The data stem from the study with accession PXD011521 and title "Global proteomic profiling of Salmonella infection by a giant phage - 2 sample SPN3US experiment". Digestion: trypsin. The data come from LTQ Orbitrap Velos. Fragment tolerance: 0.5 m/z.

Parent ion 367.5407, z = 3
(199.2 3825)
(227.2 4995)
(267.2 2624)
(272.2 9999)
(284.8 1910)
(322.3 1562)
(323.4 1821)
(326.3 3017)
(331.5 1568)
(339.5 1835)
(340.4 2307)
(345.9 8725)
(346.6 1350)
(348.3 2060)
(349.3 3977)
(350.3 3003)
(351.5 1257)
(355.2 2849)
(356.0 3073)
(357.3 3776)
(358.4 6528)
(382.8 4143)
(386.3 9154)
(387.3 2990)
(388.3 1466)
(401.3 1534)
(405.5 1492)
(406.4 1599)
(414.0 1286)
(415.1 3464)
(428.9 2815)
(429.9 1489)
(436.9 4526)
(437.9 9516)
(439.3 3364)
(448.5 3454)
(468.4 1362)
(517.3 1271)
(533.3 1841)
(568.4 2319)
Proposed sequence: LIVIEM[Oxidation]NPR
Confidence in the match: 99%
Modified residues: oxidation on M6
Molecular formula: C48H85N13O14S
Error: -5.2 ppm
Cleavages seen: 6 of 8
Neutral mass: 1099.600 Da
Residues the ladder does not order: P8-R9
Peak assignments: 272.2 = y2, 437.9 = y7++, 386.3 = y3, 358.4 = b6++, 227.2 = b2, 199.2 = a2, 439.3 = b4, 326.3 = b3, 387.3 = y3 iso1, 267.2 = y4++, 568.4 = b5, 284.8 = b5++, 533.3 = y4, 406.4 = b7-H2O++